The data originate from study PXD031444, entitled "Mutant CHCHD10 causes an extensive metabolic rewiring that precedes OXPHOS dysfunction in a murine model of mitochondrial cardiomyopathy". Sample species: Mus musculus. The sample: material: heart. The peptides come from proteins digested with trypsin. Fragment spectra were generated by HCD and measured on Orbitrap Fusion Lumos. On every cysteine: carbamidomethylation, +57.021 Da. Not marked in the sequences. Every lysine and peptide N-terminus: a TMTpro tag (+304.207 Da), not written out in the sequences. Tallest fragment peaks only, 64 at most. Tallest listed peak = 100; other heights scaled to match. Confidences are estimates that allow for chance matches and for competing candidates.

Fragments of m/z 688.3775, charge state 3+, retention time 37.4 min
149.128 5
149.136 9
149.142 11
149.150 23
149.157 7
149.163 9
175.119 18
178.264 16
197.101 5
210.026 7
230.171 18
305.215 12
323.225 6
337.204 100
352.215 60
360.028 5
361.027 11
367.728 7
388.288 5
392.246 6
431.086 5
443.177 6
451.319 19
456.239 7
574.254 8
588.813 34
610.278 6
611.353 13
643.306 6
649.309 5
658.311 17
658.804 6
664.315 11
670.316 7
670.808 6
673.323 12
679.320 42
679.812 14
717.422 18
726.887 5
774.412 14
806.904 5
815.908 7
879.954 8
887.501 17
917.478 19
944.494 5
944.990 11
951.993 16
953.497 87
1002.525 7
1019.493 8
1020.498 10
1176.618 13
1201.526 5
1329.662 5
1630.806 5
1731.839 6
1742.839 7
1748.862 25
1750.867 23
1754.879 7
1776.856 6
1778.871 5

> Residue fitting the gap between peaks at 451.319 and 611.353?
Taking the difference yields 160.034, in agreement with cysteine (C) with carbamidomethylation, residue mass 160.031.

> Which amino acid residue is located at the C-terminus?
Lysine (K)

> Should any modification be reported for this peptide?
No, there is none to report.

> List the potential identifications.
* SVSRPTEDLYCK, secure, 99%

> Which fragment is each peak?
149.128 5 ?
149.136 9 ?
149.142 11 ?
149.150 23 ?
149.157 7 ?
149.163 9 ?
175.119 18 ?
178.264 16 ?
197.101 5 ?
210.026 7 ?
230.171 18 ?
305.215 12 tag ion
323.225 6 ?
337.204 100 ?
352.215 60 ?
360.028 5 ?
361.027 11 ?
367.728 7 b4^2
388.288 5 ?
392.246 6 b1
431.086 5 ?
443.177 6 ?
451.319 19 y1
456.239 7 ?
574.254 8 ?
588.813 34 b8^2
610.278 6 ?
611.353 13 y2
643.306 6 ?
649.309 5 ?
658.311 17 ?
658.804 6 ?
664.315 11 ?
670.316 7 ?
670.808 6 ?
673.323 12 ?
679.320 42 ?
679.812 14 ?
717.422 18 b4-NH3
726.887 5 b10^2
774.412 14 y3
806.904 5 b11^2
815.908 7 ?
879.954 8 ?
887.501 17 y4
917.478 19 ?
944.494 5 ?
944.990 11 ?
951.993 16 ?
953.497 87 ?
1002.525 7 y5
1019.493 8 ?
1020.498 10 ?
1176.618 13 b8
1201.526 5 ?
1329.662 5 y8
1630.806 5 ?
1731.839 6 ?
1742.839 7 ?
1748.862 25 ?
1750.867 23 ?
1754.879 7 ?
1776.856 6 ?
1778.871 5 ?

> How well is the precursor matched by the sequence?
The calculated value is m/z 688.3744, and the resulting error is +4.5 ppm.